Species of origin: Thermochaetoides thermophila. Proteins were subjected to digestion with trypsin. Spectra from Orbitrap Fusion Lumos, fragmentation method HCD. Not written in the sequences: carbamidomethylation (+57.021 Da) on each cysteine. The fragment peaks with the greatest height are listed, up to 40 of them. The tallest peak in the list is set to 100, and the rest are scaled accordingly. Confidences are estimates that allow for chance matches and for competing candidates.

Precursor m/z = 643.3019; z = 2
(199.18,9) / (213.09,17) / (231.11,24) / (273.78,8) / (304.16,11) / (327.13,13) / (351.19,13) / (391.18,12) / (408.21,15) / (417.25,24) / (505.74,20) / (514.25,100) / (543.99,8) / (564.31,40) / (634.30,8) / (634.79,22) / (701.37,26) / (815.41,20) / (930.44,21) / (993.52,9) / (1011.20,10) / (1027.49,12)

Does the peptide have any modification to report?
Yes; cyclisation to pyroglutamate on the N-terminus.

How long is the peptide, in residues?
The peptide is 10 residues long.

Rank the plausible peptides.
(pyro)-QFPDNHFLER, probability 99%

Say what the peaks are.
213.09 int PD, 231.11 a2, 304.16 y2, 327.13 int PDN, 351.19 y5++, 408.21 y6++, 417.25 y3, 505.74 y8-NH3++, 514.25 y8++, 564.31 y4, 634.30 prec-H2O++, 634.79 prec-NH3++, 701.37 y5, 815.41 y6, 930.44 y7, 1027.49 y8

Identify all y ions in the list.
y2, y3, y4, y5, y6, y7 and y8.

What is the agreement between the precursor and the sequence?
+0.4 ppm, based on a calculated m/z of 643.3016.

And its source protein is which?
Lon protease homolog, mitochondrial (PIM1, G0S8D7, Chaetomium thermophilum), residues 980 to 989.

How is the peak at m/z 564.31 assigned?
m/z: 564.31 | Ion: y4 | Description: the last 4 residues (FLER), charge 1+